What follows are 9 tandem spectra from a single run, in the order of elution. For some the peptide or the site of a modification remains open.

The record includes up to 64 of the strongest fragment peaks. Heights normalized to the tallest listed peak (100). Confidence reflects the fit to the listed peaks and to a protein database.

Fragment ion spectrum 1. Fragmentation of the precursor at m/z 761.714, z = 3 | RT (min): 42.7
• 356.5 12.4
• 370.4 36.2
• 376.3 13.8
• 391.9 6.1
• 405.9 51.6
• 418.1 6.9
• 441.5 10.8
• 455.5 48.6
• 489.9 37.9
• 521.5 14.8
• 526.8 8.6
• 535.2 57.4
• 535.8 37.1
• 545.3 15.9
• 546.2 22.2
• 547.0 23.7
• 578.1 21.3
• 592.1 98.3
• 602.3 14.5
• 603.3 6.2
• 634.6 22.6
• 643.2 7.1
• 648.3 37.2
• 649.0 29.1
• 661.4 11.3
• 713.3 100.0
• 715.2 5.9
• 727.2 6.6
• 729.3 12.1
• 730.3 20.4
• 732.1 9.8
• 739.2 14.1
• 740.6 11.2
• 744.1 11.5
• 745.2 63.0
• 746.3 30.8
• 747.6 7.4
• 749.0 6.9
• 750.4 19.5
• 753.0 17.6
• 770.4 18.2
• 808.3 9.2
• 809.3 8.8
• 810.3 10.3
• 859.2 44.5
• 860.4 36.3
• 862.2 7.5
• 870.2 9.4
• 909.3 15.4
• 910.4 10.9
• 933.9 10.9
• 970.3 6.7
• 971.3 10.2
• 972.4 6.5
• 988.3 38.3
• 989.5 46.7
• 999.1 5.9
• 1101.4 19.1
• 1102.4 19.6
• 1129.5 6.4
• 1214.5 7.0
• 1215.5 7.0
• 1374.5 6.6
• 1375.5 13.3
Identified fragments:
- b5²⁺, 370.4
- b6²⁺, 405.9
- y3, 418.1
- b7²⁺, 455.5
- b8²⁺, 535.2
- b3, 545.3
- y4, 547.0
- b9²⁺, 592.1
- b4, 602.3
- b4 M+1, 603.3
- b10²⁺ or y5, 648.3
- b11²⁺, 713.3
- y6-H2O, 727.2
- b5, 739.2
- y6, 745.2
- y6 M+1, 746.3
- b12²⁺, 770.4
- b6, 810.3
- y7, 859.2
- y15²⁺, 870.2
- b7, 909.3
- b7 M+1, 910.4
- b15²⁺, 933.9
- y8-H2O, 970.3
- y8-NH3 or y17²⁺, 971.3
- y8, 988.3
- y9, 1101.4
- y10, 1214.5
- y11, 1374.5
Peptide: [TMT6plex]-LSN[Deamidated]GHAVC[Carbamidomethyl]LIENPTEENR
Est. probability: 0.95

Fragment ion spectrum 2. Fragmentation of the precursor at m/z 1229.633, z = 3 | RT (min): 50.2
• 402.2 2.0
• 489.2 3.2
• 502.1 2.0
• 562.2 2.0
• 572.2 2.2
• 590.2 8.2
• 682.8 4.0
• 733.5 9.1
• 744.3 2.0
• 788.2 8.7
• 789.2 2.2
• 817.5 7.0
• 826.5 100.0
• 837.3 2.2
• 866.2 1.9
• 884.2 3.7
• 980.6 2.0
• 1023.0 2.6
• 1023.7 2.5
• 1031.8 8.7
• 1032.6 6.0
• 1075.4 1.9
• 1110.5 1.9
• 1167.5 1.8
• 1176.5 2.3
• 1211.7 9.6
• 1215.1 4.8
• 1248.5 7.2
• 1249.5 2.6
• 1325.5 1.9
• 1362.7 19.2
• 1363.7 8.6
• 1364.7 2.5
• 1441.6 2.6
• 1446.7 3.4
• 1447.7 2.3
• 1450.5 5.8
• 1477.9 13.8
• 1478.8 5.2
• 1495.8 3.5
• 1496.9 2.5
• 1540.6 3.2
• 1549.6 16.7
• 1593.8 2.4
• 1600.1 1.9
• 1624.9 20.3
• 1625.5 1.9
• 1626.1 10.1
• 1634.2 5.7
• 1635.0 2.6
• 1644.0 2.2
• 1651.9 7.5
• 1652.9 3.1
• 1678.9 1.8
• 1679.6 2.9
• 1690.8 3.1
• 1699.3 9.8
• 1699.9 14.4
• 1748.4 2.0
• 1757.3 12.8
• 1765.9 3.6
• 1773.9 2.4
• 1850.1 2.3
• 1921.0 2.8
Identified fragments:
- b2, 402.2
- b3, 489.2
- b4, 590.2
- y13²⁺, 733.5
- y22³⁺ or b6, 788.2
- y15²⁺ or y24³⁺, 826.5
- y16²⁺, 884.2
- y19²⁺, 1031.8
- b9, 1110.5
- b10, 1211.7
- y28²⁺, 1450.5
- b14-H2O, 1477.9
- b14, 1495.8
- b14 M+1, 1496.9
- y30²⁺, 1549.6
- b15, 1624.9
- y15, 1651.9
- y15 M+1, 1652.9
- b32²⁺, 1699.3
- b33²⁺, 1757.3
- b17, 1850.1
- b18, 1921.0
Peptide: [TMT6plex]-TASTPTPPQTGGGLEPQAN[Deamidated]GETPQVAVIVRPDDR
Est. probability: 0.98

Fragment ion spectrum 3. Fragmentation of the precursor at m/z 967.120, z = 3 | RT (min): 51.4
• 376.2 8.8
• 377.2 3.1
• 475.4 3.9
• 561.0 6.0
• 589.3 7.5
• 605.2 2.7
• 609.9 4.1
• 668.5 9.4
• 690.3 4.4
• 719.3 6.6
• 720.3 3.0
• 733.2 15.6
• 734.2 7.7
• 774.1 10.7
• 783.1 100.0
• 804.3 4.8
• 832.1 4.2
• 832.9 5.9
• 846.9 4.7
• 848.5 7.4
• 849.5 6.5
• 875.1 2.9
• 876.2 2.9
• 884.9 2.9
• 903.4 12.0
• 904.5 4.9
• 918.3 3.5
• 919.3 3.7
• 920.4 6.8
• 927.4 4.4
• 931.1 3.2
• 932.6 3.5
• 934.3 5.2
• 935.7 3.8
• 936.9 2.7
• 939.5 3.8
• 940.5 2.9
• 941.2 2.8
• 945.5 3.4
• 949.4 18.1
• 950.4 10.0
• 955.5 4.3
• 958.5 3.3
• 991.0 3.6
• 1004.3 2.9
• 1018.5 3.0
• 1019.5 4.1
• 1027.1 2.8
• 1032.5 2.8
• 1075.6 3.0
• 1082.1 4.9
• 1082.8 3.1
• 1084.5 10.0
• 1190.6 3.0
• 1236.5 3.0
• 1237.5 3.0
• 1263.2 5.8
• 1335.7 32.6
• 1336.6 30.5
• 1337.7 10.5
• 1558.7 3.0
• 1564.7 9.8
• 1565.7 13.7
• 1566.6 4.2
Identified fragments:
- b3, 589.3
- y5, 605.2
- b11²⁺, 668.5
- b4, 690.3
- y6, 733.2
- y6 M+1, 734.2
- y14-H2O²⁺, 774.1
- y14²⁺, 783.1
- b6, 848.5
- y8, 903.4
- y8 M+1, 904.5
- y17²⁺, 918.3
- b7, 949.4
- b7 M+1, 950.4
- y9, 1004.3
- b19²⁺, 1084.5
- b10, 1236.5
- b11, 1335.7
- b11 M+1, 1336.6
- y14, 1564.7
Peptide: [TMT6plex]-FLVTSATN[Deamidated]GDVPC[Carbamidomethyl]SDTTGIQEDADR
Est. probability: 0.85

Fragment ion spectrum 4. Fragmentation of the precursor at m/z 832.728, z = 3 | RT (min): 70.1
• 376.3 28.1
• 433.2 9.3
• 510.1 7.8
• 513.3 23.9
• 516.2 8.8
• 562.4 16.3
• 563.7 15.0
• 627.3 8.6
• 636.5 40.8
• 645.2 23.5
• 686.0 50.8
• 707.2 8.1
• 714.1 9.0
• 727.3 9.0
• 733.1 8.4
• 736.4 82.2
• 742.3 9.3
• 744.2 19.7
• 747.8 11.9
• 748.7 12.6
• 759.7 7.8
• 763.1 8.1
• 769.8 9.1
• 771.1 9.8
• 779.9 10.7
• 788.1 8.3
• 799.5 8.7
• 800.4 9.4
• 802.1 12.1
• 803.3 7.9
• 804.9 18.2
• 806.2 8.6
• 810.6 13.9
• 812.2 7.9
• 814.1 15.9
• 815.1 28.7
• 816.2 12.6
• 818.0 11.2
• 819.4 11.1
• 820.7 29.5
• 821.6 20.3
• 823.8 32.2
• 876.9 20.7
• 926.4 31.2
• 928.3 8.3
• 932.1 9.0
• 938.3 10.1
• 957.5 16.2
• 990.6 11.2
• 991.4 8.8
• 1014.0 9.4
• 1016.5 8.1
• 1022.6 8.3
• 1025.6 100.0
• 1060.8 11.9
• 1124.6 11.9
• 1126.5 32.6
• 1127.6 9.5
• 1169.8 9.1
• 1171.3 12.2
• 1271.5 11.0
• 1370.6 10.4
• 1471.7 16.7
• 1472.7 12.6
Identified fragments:
- y9²⁺, 513.3
- y4, 516.2
- y10²⁺, 563.7
- b8²⁺, 636.5
- y5, 645.2
- b9²⁺, 686.0
- y6-NH3 or b10-H2O²⁺, 727.3
- b10²⁺, 736.4
- y13²⁺, 742.3
- y6, 744.2
- b4, 763.1
- y7, 815.1
- y7 M+1, 816.2
- b13²⁺, 876.9
- b5 or b14²⁺, 926.4
- y8, 928.3
- y16²⁺, 932.1
- y9, 1025.6
- y10, 1126.5
- y10 M+1, 1127.6
- b18²⁺, 1171.3
- b8, 1271.5
- b9, 1370.6
- b10, 1471.7
- b10 M+1, 1472.7
Peptide: [TMT6plex]-MIC[Carbamidomethyl]EYSEEVTPIAVEMTQH
Est. probability: 0.99

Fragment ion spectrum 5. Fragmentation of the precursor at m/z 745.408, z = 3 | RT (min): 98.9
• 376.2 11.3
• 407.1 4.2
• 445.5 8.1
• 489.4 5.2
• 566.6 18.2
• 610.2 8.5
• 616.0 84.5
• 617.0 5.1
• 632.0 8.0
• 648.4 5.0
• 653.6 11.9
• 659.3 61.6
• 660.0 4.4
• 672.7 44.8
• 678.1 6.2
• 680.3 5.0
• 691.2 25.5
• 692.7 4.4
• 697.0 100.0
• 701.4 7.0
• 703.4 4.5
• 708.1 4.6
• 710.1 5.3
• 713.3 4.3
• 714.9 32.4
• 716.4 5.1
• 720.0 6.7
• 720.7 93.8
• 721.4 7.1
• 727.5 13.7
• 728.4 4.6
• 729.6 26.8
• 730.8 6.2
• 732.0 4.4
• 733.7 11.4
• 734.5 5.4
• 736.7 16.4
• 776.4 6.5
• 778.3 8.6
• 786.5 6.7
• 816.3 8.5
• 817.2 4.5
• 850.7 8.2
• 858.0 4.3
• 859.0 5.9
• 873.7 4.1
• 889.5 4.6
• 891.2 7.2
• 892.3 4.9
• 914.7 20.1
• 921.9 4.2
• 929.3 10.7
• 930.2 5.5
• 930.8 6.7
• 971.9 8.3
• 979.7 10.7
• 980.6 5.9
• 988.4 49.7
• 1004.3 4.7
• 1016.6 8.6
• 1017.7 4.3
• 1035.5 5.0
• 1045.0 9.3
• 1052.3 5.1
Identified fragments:
- y4, 407.1
- b6²⁺ or b2, 445.5
- b8²⁺, 566.6
- b9²⁺, 616.0
- b10²⁺, 672.7
- b11-H2O²⁺, 720.7
- b11²⁺, 729.6
- b5, 776.4
- b13²⁺, 850.7
- b6, 889.5
- b14²⁺, 914.7
- b15²⁺, 988.4
- b16²⁺, 1045.0
Peptide: [TMT6plex]-TNIAFLQNVLNNQQFLAG
Est. probability: 0.85

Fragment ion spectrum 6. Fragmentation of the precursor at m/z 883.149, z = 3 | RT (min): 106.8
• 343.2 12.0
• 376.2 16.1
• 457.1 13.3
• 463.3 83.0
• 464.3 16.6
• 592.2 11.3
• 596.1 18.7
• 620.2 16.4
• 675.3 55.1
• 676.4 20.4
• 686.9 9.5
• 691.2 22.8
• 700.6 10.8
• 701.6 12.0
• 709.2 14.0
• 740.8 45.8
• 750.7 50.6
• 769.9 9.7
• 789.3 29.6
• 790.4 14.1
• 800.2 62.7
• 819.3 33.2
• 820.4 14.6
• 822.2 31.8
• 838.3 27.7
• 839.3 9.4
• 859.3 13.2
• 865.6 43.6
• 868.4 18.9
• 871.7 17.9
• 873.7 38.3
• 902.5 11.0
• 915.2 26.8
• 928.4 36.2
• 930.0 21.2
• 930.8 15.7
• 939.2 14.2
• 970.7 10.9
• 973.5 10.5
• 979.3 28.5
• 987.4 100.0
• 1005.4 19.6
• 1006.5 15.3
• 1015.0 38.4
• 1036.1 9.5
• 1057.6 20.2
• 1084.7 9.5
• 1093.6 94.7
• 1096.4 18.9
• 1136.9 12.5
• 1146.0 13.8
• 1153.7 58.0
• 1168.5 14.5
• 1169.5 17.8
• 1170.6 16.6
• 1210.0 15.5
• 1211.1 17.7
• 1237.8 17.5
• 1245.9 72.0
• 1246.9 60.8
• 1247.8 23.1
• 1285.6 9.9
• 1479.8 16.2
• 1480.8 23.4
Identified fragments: none
Peptide: none found

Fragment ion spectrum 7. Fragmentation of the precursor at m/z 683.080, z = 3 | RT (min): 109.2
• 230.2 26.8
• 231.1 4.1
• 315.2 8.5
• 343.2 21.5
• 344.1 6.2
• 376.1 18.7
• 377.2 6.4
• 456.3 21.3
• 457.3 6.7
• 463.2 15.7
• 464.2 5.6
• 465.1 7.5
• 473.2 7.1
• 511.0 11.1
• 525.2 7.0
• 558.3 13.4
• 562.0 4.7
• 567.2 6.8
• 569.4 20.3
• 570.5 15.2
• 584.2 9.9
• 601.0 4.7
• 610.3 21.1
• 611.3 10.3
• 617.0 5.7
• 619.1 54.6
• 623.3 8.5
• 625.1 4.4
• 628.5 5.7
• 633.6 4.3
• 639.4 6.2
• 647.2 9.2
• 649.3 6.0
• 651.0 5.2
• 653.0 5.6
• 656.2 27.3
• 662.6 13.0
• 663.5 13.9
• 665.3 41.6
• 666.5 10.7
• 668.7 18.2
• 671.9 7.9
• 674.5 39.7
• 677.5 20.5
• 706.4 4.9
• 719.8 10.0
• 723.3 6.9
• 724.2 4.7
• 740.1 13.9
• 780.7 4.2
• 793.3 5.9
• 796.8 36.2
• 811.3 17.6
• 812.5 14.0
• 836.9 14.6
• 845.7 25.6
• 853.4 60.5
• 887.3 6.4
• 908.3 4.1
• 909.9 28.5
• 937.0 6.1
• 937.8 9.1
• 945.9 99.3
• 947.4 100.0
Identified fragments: none
Peptide: no peptide assigned

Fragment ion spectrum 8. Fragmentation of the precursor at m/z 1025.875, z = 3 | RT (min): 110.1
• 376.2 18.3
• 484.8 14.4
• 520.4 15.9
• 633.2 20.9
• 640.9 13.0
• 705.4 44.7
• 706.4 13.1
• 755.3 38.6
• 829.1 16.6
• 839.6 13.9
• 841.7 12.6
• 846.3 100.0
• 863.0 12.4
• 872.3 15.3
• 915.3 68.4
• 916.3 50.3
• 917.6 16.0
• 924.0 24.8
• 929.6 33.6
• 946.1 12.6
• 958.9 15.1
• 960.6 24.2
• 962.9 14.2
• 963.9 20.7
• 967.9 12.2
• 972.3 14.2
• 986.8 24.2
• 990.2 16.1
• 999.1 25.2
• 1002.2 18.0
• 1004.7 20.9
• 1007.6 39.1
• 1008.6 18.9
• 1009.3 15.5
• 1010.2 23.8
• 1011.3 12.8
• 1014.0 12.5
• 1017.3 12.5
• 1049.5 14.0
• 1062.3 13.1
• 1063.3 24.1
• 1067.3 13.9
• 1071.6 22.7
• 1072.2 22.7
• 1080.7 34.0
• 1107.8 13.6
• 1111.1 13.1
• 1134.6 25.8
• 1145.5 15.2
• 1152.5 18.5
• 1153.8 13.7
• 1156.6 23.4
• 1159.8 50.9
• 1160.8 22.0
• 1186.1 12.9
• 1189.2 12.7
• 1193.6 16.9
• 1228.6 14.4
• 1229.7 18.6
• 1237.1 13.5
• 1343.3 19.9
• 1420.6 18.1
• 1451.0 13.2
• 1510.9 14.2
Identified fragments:
- b6²⁺, 484.8
- b7²⁺, 520.4
- b9²⁺, 640.9
- b10²⁺, 705.4
- b11²⁺, 755.3
- b5, 839.6
- b13-H2O²⁺, 863.0
- b13²⁺, 872.3
- b14²⁺, 929.6
- y17²⁺, 962.9
- b15²⁺, 986.8
- b17-H2O²⁺, 1071.6
- b17²⁺, 1080.7
- b8, 1152.5
- y21-H2O²⁺, 1159.8
- b22²⁺, 1343.3
- y13, 1420.6
Peptide: [TMT6plex]-LLHFVEAIQEVFSDNSTPLSN[Deamidated]LSER
Est. probability: 0.60
Competing matches: [TMT6plex]-LLHFVEAIQEVFSDNSTPLSNLSER with an M+1 precursor (prob. 0.20); [TMT6plex]-LLHFVEAIQEVFSDN[Deamidated]STPLSNLSER (prob. 0.10)

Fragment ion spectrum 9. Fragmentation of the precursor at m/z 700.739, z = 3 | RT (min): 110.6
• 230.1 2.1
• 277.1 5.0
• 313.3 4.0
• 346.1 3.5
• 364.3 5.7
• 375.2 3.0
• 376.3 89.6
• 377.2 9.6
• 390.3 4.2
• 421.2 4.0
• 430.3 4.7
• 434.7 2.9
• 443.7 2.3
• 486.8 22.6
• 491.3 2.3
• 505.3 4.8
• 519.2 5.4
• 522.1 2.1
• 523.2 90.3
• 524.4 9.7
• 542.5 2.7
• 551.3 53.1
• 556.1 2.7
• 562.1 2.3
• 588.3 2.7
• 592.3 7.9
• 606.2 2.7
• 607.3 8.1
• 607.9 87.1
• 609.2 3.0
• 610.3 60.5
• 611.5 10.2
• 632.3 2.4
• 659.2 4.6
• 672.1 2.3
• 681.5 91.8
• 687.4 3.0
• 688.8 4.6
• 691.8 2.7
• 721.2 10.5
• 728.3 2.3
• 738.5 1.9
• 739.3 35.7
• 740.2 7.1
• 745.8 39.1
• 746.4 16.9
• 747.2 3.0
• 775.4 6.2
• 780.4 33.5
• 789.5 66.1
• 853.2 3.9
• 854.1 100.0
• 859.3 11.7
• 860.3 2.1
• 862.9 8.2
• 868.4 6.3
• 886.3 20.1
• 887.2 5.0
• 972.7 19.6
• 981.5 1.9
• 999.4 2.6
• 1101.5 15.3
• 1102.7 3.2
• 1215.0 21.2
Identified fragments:
- y1, 376.3
- y1 M+1, 377.2
- y5²⁺, 443.7
- b7²⁺, 486.8
- y2-H2O, 505.3
- y2, 523.2
- y2 M+1, 524.4
- b8²⁺, 551.3
- y3-H2O, 592.3
- b9²⁺, 607.9
- y3, 610.3
- b4, 659.2
- b10²⁺, 681.5
- y10²⁺ or y4-H2O, 721.2
- b5-H2O, 728.3
- y4, 739.3
- y4 M+1, 740.2
- b11²⁺, 745.8
- b5, 746.4
- b12-H2O²⁺, 780.4
- b12²⁺, 789.5
- b13-H2O²⁺, 854.1
- b6, 859.3
- b6 M+1, 860.3
- b13²⁺, 862.9
- y5-H2O, 868.4
- y5, 886.3
- y5 M+1, 887.2
- b7, 972.7
- y6-H2O, 981.5
- y6, 999.4
- b8, 1101.5
- b8 M+1, 1102.7
Peptide: [TMT6plex]-LSTQSLIELFESFK[TMT6plex]
Est. probability: 0.99

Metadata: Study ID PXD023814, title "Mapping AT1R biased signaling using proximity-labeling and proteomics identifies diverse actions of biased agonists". Derived from Homo sapiens. Doxycycline-induced AT1R-APEX cells, biotin-phenol/H2O2 labeling, TCA precipitation, streptavidin enrichment, LysC/trypsin on-bead digestion, SL-TMT labeling and pooling, Sep-Pak C18; Orbitrap Fusion / Fusion Lumos LC-MS/MS. Sample conditions: material: cells (streptavidin-enriched proximity-labeled proteins); genotype: doxycycline-inducible AT1R-APEX overexpression; extract: biotin-streptavidin enrichment; method: TMT multiplexed labeling, Orbitrap. Protein cleavage by trypsin. Ion dissociation was performed by CID. Low-resolution MS/MS; allow 0.5 m/z on fragment masses.